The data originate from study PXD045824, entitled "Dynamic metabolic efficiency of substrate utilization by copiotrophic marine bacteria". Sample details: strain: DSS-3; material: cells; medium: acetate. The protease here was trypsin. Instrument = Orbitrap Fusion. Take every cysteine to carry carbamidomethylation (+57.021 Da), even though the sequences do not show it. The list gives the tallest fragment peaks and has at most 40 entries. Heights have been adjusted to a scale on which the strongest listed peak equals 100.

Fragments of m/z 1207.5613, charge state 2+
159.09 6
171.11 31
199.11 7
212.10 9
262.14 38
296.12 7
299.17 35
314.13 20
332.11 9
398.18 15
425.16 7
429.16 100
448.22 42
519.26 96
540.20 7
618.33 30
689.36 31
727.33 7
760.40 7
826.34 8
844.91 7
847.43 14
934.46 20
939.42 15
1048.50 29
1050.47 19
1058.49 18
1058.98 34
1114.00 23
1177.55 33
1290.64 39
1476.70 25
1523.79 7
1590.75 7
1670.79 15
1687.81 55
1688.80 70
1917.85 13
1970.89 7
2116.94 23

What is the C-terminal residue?
Lysine, written K.

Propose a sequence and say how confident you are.
VAQPTDDPNWLENSSAAVAWDK
Reliability: 99%

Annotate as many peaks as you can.
159.09 imm W, 171.11 b2, 199.11 int PT, 212.10 int PN, 262.14 y2, 296.12 int PTD-H2O, 299.17 b3, 314.13 int PTD, 332.11 int TDD, 398.18 int PNW, 429.16 int PTDD, 448.22 y3, 519.26 y4, 618.33 y5, 689.36 y6, 727.33 b7, 760.40 y7, 847.43 y8, 934.46 y9, 1048.50 y10, 1058.49 y19²⁺, 1114.00 y20-NH3²⁺, 1177.55 y11, 1290.64 y12, 1476.70 y13, 1590.75 y14, 1670.79 y15-NH3, 1687.81 y15, 1688.80 y15 isotope, 1917.85 y17

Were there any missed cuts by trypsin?
The peptide contains none.

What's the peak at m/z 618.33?
m/z 618.33 is identified as y5, representing the last 5 residues (VAWDK), charge 1+.